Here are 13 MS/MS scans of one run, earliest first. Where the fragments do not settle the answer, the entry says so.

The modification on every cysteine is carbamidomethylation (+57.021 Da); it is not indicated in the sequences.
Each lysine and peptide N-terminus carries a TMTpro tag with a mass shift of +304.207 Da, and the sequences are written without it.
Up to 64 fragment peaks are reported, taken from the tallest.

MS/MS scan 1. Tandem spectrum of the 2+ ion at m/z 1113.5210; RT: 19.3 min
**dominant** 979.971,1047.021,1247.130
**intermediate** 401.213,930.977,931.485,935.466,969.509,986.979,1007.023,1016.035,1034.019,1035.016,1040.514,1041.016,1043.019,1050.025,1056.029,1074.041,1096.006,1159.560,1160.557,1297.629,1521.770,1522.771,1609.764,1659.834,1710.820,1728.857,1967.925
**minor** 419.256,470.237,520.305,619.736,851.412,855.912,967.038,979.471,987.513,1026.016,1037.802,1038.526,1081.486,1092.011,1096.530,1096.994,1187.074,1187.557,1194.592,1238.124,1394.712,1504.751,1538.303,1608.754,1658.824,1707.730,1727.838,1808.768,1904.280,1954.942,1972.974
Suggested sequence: NTPSQHSHSIQHS[+79.9663]PER 0.90
Precursor mass error: -1.1 ppm; Source protein: Bcl-2-associated transcription factor 1 (Bclaf1, Q8K019)
Fragment annotation: 401.213 -> y3+ | 419.256 -> b1+ | 520.305 -> b2+ | 969.509 -> b6+ | 1521.770 -> b11+ | 1658.824 -> b12+ | 470.237 -> y4-H3PO4+ | 935.466 -> y8-H3PO4+ | 1159.560 -> y10-H3PO4+ | 1608.754 -> y14-H3PO4+ | 1038.526 -> b7-H2O+ | 1504.751 -> b11-NH3+ | 1727.838 -> b13-H3PO4+ | 1160.557 -> y10-H3PO4+ isotope | 1522.771 -> b11+ isotope | 1659.834 -> b12+ isotope

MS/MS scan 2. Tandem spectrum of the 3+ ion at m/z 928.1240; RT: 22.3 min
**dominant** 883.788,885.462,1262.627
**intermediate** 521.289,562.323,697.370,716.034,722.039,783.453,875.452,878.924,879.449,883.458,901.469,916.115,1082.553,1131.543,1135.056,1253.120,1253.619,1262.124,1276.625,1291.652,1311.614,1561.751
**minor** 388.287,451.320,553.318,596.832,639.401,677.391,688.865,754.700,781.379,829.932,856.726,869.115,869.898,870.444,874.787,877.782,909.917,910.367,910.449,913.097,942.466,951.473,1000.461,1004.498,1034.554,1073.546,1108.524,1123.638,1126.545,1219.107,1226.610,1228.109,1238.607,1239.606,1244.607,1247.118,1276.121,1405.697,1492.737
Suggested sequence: TDRSAAQQENSS[+79.9663]PSRGSSTK 0.99
Precursor mass error: -1.4 ppm; Source protein: CDKN2A-interacting protein (Cdkn2aip, Q8BI72)
Fragment annotation: 451.320 -> y1+ | 639.401 -> y3+ | 783.453 -> y5+ | 1123.638 -> y8+ | 562.323 -> y8++ | 1131.543 -> y18++ | 754.700 -> y18+++ | 521.289 -> b2+ | 677.391 -> b3+ | 1034.554 -> b7+ | 1291.652 -> b9+ | 1405.697 -> b10+ | 1492.737 -> b11+ | 1000.461 -> b15++ | 553.318 -> y8-H2O++ | 596.832 -> y9-H3PO4++ | 697.370 -> y11-H3PO4++ | 1004.498 -> y17-H3PO4++ | 1082.553 -> y18-H3PO4++ | 1561.751 -> b12-H3PO4+ | 781.379 -> b12-H3PO4++ | 951.473 -> b15-H3PO4++

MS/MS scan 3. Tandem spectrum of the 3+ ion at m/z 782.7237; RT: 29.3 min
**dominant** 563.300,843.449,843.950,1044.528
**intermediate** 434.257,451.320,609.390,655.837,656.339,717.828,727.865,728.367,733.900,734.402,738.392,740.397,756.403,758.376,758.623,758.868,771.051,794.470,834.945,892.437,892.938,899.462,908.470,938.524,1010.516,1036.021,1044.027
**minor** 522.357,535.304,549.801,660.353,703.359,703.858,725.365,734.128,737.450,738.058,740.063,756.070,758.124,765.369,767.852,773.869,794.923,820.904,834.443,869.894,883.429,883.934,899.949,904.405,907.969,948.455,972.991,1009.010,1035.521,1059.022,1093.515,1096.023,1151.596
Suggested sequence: EEPPPSRSGS[+79.9663]GSGGASAK 0.50 / EEPPPS[+79.9663]RSGSGSGGASAK 0.25 / EEPPPSRS[+79.9663]GSGSGGASAK 0.20
Positional isomers that this scan does not fully resolve.
Source protein: Serine/threonine-protein kinase WNK1 (Wnk1, P83741)
Fragment annotation (first sequence): 451.320 -> y1+ | 522.357 -> y2+ | 609.390 -> y3+ | 737.450 -> y5+ | 794.470 -> y6+ | 938.524 -> y8+ | 892.437 -> y16++ | 434.257 -> b1+ | 563.300 -> b2+ | 660.353 -> b3+ | 1151.596 -> y11-H3PO4+ | 794.923 -> y15-H3PO4++ | 843.449 -> y16-H3PO4++ | 883.429 -> y16-H2O++ | 907.969 -> y17-H3PO4++ | 655.837 -> b10-H3PO4++ | 727.865 -> b12-H3PO4++ | 767.852 -> b12-H2O++ | 535.304 -> a2+ | 656.339 -> b10-H3PO4++ isotope | 728.367 -> b12-H3PO4++ isotope | 843.950 -> y16-H3PO4++ isotope | 883.934 -> y16-H2O++ isotope | 892.938 -> y16++ isotope

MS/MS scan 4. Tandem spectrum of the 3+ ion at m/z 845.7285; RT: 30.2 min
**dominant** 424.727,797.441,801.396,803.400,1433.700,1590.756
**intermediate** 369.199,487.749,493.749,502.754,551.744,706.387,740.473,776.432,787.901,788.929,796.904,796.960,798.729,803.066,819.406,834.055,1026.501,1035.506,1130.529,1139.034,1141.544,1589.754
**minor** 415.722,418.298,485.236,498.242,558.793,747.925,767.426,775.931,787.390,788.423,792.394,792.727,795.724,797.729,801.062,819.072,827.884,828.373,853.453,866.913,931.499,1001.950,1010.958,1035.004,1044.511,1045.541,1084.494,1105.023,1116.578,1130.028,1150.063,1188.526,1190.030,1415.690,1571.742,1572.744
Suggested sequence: LCQPQNATTDSS[+79.9663]PPREHGR 0.95
Precursor mass error: -0.8 ppm; Source protein: RNA polymerase II elongation factor ELL (Ell, O08856)
Fragment annotation: 369.199 -> y3+ | 498.242 -> y4+ | 424.727 -> y7++ | 551.744 -> y9++ | 418.298 -> b1+ | 706.387 -> b3+ | 931.499 -> b5+ | 1045.541 -> b6+ | 1116.578 -> b7+ | 1433.700 -> b10+ | 415.722 -> y7-H2O++ | 502.754 -> y9-H3PO4++ | 1415.690 -> b10-H2O+ | 1589.754 -> b12-H3PO4+ | 1010.958 -> b15-NH3++ | 1035.004 -> b16-H3PO4++ | 1035.506 -> b16-H3PO4++ isotope | 1590.756 -> b12-H3PO4+ isotope

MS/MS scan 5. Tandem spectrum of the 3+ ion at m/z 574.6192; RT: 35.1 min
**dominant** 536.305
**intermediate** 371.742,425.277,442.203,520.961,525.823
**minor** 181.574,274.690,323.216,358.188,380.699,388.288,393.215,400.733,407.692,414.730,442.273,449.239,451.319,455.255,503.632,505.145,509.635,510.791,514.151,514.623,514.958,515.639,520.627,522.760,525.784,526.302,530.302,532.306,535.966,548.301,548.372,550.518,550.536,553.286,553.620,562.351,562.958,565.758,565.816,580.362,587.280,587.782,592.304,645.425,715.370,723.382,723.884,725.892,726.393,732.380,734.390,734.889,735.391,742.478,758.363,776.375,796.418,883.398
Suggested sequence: HTGDIS[+79.9663]M[+15.9949]EK 0.90
Precursor mass error: +0.3 ppm; Source protein: Serine/threonine-protein kinase N1 (Pkn1, P70268)
Fragment annotation: 451.319 -> y1+ | 580.362 -> y2+ | 442.273 -> b1+ | 715.370 -> b4+ | 358.188 -> b4++ | 414.730 -> b5++ | 562.351 -> y2-H2O+ | 796.418 -> y4-H3PO4+ | 455.255 -> y5-H3PO4++ | 449.239 -> b6-H3PO4++ | 522.760 -> b7-H3PO4++ | 587.280 -> b8-H3PO4++ | 553.286 -> p-CH4SO+++ | 553.620 -> p-CH4SO+++ isotope | 587.782 -> b8-H3PO4++ isotope

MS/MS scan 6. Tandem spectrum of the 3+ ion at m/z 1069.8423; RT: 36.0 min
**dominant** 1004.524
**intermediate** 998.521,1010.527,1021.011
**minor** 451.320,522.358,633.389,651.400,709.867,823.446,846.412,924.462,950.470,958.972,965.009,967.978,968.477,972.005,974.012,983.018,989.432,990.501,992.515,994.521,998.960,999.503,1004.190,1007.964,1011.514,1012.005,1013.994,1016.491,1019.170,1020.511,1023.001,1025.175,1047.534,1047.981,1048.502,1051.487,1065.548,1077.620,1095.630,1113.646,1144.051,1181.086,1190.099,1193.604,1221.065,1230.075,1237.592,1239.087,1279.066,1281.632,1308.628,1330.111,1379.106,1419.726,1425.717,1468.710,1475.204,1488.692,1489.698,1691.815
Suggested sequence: SSS[+79.9663]KDS[+79.9663]RPSQAAGDNQGDEAK 0.40 / SS[+79.9663]SKDS[+79.9663]RPSQAAGDNQGDEAK 0.40 / S[+79.9663]SSKDS[+79.9663]RPSQAAGDNQGDEAK 0.20
Positional isomers that this scan does not fully resolve.
Source protein: Thyroid hormone receptor-associated protein 3 (Thrap3, Q569Z6)
Fragment annotation (first sequence): 451.320 -> y1+ | 522.358 -> y2+ | 651.400 -> y3+ | 823.446 -> y5+ | 1065.548 -> y7+ | 1237.592 -> y9+ | 1308.628 -> y10+ | 1691.815 -> y14+ | 846.412 -> y14++ | 924.462 -> y15++ | 1007.964 -> y16++ | 1281.632 -> y18++ | 1193.604 -> b5+ | 1279.066 -> b18++ | 1379.106 -> b20++ | 633.389 -> y3-H2O+ | 1047.534 -> y7-H2O+ | 958.972 -> y16-H3PO4++ | 998.960 -> y16-H2O++ | 1016.491 -> y17-H3PO4++ | 1095.630 -> b5-H3PO4+ | 709.867 -> b7-H3PO4++ | 1023.001 -> b14-H3PO4++ | 1144.051 -> b16-H3PO4++ | 1230.075 -> b18-H3PO4++ | 1330.111 -> b20-H3PO4++

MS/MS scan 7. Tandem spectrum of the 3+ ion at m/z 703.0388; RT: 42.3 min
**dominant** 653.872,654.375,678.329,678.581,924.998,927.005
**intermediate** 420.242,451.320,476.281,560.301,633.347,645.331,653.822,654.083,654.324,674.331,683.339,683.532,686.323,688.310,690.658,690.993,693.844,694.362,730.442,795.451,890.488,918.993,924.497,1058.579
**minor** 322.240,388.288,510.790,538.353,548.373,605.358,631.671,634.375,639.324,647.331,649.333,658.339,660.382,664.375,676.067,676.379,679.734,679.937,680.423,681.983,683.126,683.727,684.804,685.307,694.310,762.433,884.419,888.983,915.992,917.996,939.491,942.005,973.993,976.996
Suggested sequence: DTIQQVS[+79.9663]QRESK 0.85
Precursor mass error: -1.0 ppm; Source protein: Oxidation resistance protein 1 (Oxr1, Q4KMM3)
Fragment annotation: 451.320 -> y1+ | 538.353 -> y2+ | 476.281 -> y5++ | 420.242 -> b1+ | 634.375 -> b3+ | 762.433 -> b4+ | 890.488 -> b5+ | 510.790 -> y6-H3PO4++ | 795.451 -> y11-H3PO4++ | 1058.579 -> b7-H3PO4+

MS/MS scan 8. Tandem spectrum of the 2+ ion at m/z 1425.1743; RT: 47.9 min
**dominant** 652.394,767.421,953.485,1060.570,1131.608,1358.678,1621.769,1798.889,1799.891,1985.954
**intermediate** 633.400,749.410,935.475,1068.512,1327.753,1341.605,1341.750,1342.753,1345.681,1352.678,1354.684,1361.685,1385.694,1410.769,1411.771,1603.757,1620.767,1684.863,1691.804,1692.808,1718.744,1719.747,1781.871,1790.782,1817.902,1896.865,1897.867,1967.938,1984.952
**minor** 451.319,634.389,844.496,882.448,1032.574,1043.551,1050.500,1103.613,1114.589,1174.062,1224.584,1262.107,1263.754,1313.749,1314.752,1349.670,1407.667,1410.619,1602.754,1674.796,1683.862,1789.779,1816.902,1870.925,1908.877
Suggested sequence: TARPNSEAPLS[+79.9663]GSEDADDSNK 0.95
Precursor mass error: -1.1 ppm; Source protein: Eukaryotic translation initiation factor 5B (Eif5b, Q05D44)
Fragment annotation: 451.319 -> y1+ | 652.394 -> y3+ | 767.421 -> y4+ | 882.448 -> y5+ | 953.485 -> y6+ | 1068.512 -> y7+ | 1341.605 -> y10+ | 1718.744 -> y13+ | 1789.779 -> y14+ | 633.400 -> b3+ | 844.496 -> b5+ | 1060.570 -> b7+ | 1131.608 -> b8+ | 1341.750 -> b10+ | 1896.865 -> b15+ | 634.389 -> y3-H2O+ | 749.410 -> y4-H2O+ | 935.475 -> y6-H2O+ | 1050.500 -> y7-H2O+ | 1410.619 -> y11-H3PO4+ | 1620.767 -> y13-H3PO4+ | 1691.804 -> y14-H3PO4+ | 1043.551 -> b7-NH3+ | 1114.589 -> b8-NH3+ | 1410.769 -> b11-H3PO4+ | 1683.862 -> b14-H3PO4+ | 1798.889 -> b15-H3PO4+ | 1984.952 -> b17-H3PO4+ | 1032.574 -> a7+ | 1103.613 -> a8+ | 1313.749 -> a10+ | 1314.752 -> a10+ isotope | 1342.753 -> b10+ isotope | 1411.771 -> b11-H3PO4+ isotope | 1621.769 -> y13-H3PO4+ isotope | 1684.863 -> b14-H3PO4+ isotope | 1692.808 -> y14-H3PO4+ isotope | 1719.747 -> y13+ isotope | 1790.782 -> y14+ isotope | 1897.867 -> b15+ isotope

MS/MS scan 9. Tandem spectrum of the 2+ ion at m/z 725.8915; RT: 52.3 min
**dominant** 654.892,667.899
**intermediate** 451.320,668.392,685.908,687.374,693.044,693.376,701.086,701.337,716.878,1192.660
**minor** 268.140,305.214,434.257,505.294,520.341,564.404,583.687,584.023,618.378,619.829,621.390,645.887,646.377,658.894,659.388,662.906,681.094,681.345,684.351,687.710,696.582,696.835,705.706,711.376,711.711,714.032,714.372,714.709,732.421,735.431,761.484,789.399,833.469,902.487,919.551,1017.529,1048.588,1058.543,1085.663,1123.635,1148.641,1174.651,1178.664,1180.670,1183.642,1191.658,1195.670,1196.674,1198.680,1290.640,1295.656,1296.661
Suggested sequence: EAINTS[+79.9663]K 0.90
Precursor mass error: -2.8 ppm; Source protein: Synaptosomal-associated protein 29 (Snap29, Q9ERB0)
Fragment annotation: 451.320 -> y1+ | 1017.529 -> y6+ | 434.257 -> b1+ | 505.294 -> b2+ | 618.378 -> b3+ | 732.421 -> b4+ | 833.469 -> b5+ | 520.341 -> y2-H3PO4+ | 621.390 -> y3-H3PO4+ | 735.431 -> y4-H3PO4+ | 919.551 -> y6-H3PO4+ | 902.487 -> b6-H3PO4+ | 305.214 -> cleaved tag

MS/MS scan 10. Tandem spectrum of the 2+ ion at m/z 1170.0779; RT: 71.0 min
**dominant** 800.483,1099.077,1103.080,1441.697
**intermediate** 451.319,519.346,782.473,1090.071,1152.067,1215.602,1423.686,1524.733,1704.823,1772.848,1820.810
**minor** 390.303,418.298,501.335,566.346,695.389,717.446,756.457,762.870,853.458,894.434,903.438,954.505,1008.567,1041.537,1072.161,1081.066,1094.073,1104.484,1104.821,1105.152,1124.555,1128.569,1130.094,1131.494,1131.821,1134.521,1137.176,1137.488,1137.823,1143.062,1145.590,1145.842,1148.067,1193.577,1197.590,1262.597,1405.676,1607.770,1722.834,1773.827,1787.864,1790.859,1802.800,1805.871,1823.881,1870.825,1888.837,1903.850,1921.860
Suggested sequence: LTPTT[+79.9663]PESSSTGTEDK 0.99
Precursor mass error: -1.1 ppm; Source protein: Sequestosome-1 (Sqstm1, Q64337)
Fragment annotation: 451.319 -> y1+ | 566.346 -> y2+ | 695.389 -> y3+ | 853.458 -> y5+ | 954.505 -> y6+ | 1041.537 -> y7+ | 1128.569 -> y8+ | 1215.602 -> y9+ | 1441.697 -> y11+ | 1820.810 -> y14+ | 1921.860 -> y15+ | 418.298 -> b1+ | 519.346 -> b2+ | 717.446 -> b4+ | 1124.555 -> b7+ | 1888.837 -> b15+ | 1197.590 -> y9-H2O+ | 1423.686 -> y11-H2O+ | 1524.733 -> y12-H3PO4+ | 762.870 -> y12-H3PO4++ | 1722.834 -> y14-H3PO4+ | 1802.800 -> y14-H2O+ | 1823.881 -> y15-H3PO4+ | 1903.850 -> y15-H2O+ | 501.335 -> b2-H2O+ | 800.483 -> b5-H3PO4+ | 1193.577 -> b8-H2O+ | 1790.859 -> b15-H3PO4+ | 1870.825 -> b15-H2O+ | 390.303 -> a1+

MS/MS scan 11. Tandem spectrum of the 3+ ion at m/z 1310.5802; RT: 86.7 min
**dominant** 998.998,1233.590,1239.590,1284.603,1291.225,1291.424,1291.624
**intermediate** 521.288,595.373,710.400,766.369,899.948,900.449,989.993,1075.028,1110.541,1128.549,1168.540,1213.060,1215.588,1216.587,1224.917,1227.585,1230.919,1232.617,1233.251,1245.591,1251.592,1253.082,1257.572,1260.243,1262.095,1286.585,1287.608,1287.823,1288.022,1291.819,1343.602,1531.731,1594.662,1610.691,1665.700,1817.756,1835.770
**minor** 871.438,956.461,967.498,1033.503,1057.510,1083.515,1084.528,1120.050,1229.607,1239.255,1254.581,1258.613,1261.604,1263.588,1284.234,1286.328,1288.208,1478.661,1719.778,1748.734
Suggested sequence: TDSFSNTASS[+79.9663]PDATS[+79.9663]PTGPLPSDQHQEDSGK 0.75 / TDSFSNTAS[+79.9663]SPDATS[+79.9663]PTGPLPSDQHQEDSGK 0.15
Positional isomers that this scan does not fully resolve.
Source protein: Rho GTPase-activating protein 25 (Arhgap25, Q8BYW1)
Fragment annotation (first sequence): 595.373 -> y3+ | 710.400 -> y4+ | 967.498 -> y6+ | 1232.617 -> y8+ | 1531.731 -> y11+ | 766.369 -> y11++ | 871.438 -> y13++ | 899.948 -> y14++ | 998.998 -> y16++ | 1168.540 -> y19++ | 521.288 -> b2+ | 956.461 -> b6+ | 1057.510 -> b7+ | 1128.549 -> b8+ | 1215.588 -> b9+ | 1594.662 -> b12+ | 1665.700 -> b13+ | 989.993 -> y16-H2O++ | 1033.503 -> y17-H3PO4++ | 1110.541 -> b8-H2O+ | 1284.603 -> b10-H3PO4+ | 1748.734 -> b14-H2O+ | 1835.770 -> b15-H3PO4+ | 900.449 -> y14++ isotope | 1216.587 -> b9+ isotope

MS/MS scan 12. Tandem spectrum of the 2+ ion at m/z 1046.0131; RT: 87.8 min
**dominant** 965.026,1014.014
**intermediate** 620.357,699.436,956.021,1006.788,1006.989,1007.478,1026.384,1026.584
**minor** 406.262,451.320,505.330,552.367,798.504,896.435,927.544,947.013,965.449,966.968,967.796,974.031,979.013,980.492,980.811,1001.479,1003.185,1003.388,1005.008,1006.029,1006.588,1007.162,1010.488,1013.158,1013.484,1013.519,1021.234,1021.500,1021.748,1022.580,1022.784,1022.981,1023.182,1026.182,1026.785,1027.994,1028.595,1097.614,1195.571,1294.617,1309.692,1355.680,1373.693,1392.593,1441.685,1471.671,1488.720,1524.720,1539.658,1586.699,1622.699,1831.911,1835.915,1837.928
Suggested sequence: TVDM[+15.9949]ES[+79.9663]TEVFTK 0.98
Precursor mass error: -1.1 ppm; Source protein: Alpha-S2-casein (CSN1S2, P02663)
Fragment annotation: 451.320 -> y1+ | 552.367 -> y2+ | 699.436 -> y3+ | 798.504 -> y4+ | 927.544 -> y5+ | 1028.595 -> y6+ | 1471.671 -> y9+ | 1586.699 -> y10+ | 406.262 -> b1+ | 505.330 -> b2+ | 620.357 -> b3+ | 896.435 -> b5+ | 1392.593 -> b9+ | 1539.658 -> b10+ | 1097.614 -> y7-H3PO4+ | 1373.693 -> y9-H3PO4+ | 1488.720 -> y10-H3PO4+ | 965.449 -> b6-H3PO4+ | 1294.617 -> b9-H3PO4+ | 1441.685 -> b10-H3PO4+ | 1622.699 -> b11-H2O+ | 1014.014 -> p-CH4SO++

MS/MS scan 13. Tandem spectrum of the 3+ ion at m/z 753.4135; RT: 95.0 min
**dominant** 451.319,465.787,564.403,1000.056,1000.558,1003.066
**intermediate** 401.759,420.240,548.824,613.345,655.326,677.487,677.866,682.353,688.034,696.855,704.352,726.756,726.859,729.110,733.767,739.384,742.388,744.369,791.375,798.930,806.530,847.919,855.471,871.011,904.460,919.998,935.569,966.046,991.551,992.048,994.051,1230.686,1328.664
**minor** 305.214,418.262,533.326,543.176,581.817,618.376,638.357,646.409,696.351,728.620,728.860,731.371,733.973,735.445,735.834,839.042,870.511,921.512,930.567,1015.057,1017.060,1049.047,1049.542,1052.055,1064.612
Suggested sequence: DIIRQPS[+79.9663]EEEIIK 0.99
Precursor mass error: -1.3 ppm; Source protein: Astrocytic phosphoprotein PEA-15 (Pea15, Q62048)
Fragment annotation: 451.319 -> y1+ | 564.403 -> y2+ | 677.487 -> y3+ | 806.530 -> y4+ | 935.569 -> y5+ | 1064.612 -> y6+ | 1328.664 -> y8+ | 728.860 -> y9++ | 919.998 -> y12++ | 420.240 -> b1+ | 533.326 -> b2+ | 646.409 -> b3+ | 401.759 -> b4++ | 930.567 -> b5+ | 465.787 -> b5++ | 726.859 -> b9++ | 791.375 -> b10++ | 847.919 -> b11++ | 904.460 -> b12++ | 1230.686 -> y8-H3PO4+ | 871.011 -> y12-H3PO4++ | 548.824 -> b7-H3PO4++ | 613.345 -> b8-H3PO4++ | 677.866 -> b9-H3PO4++ | 742.388 -> b10-H3PO4++ | 798.930 -> b11-H3PO4++ | 855.471 -> b12-H3PO4++ | 305.214 -> cleaved tag

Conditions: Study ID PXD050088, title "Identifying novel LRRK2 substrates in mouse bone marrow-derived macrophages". The sample derives from Mus musculus. The study asks how the Parkinson's disease-linked LRRK2 G2019S variant, and a kinase-dead D1994A mutant, change LRRK2 substrate phosphorylation in mouse bone marrow-derived macrophages after lysosomal damage. Wild-type and mutant macrophages, untreated or treated with LLOMe, were compared by TMTpro 16-plex proteomics and phosphoproteomics with four replicates per condition. The sample: material: bone marrow-derived macrophages. Digestion was done with trypsin. Tandem mass spectra were obtained on Orbitrap Eclipse by means of CID fragmentation.